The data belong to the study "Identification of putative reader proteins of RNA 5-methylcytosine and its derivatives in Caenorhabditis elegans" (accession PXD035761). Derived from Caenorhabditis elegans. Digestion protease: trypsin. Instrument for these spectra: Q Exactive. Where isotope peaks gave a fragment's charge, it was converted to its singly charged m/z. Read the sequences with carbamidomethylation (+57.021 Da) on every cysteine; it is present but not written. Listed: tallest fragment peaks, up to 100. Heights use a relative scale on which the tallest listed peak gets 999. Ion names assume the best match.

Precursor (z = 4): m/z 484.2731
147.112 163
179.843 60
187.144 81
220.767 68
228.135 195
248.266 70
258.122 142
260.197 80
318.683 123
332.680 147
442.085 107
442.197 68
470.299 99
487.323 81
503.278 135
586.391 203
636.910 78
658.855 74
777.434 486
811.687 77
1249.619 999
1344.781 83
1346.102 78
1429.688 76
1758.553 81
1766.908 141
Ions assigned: 147.112 -> y1+ +K | 260.197 -> y2+ +I | 487.323 -> y4+ +QV | 586.391 -> y5+ +V | 332.680 -> b6++ | 777.434 -> b7+ +L | 503.278 -> b9++ +ID | 1249.619 -> b11+ +ED | 470.299 -> y4-NH3+ | 228.135 -> internal VQ
Possible identities:
1. VGRDHVLIDEDVVQVIK (confident)
PTMs: none; Matched intensity: 65%; Cleavages seen: 8 of 16; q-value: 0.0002